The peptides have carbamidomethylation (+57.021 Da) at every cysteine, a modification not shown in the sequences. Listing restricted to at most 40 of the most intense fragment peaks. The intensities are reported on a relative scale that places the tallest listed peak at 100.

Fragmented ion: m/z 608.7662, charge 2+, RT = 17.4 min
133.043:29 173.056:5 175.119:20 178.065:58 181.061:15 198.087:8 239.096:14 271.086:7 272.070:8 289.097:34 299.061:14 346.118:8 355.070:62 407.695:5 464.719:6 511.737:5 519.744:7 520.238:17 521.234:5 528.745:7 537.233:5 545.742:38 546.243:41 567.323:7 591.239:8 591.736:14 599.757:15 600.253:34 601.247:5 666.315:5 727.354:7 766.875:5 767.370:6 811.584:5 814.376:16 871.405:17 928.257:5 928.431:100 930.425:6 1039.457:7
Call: CQGGSCYTKR - firm
Mods: only the fixed ones
Chemical formula: C47H77N17O17S2
Calculated mass: 1215.5125 Da
Precursor mass error: +4.4 ppm
Matched intensity: 52%
Bond coverage: 7 of 9
Taxon: Homo sapiens
Observed mass: 1215.518 Da
Matched peaks: 133.043 is a1, 175.119 is y1, 271.086 is b2-H2O, 272.070 is b2-NH3, 289.097 is b2, 346.118 is b3, 407.695 is y6^2, 464.719 is y8^2, 519.744 is y9-H2O^2, 520.238 is y9-NH3^2, 528.745 is y9^2, 567.323 is y4, 599.757 is precursor-H2O^2, 600.253 is precursor-NH3^2, 727.354 is y5, 814.376 is y6, 871.405 is y7, 928.431 is y8, 1039.457 is y9-NH3

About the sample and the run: Sample: Homo sapiens. The sample: material: colorectal tissue, microdissected cells (FFPE); clinical group: adenoma. Digested with trypsin. How were the ions fragmented? By HCD.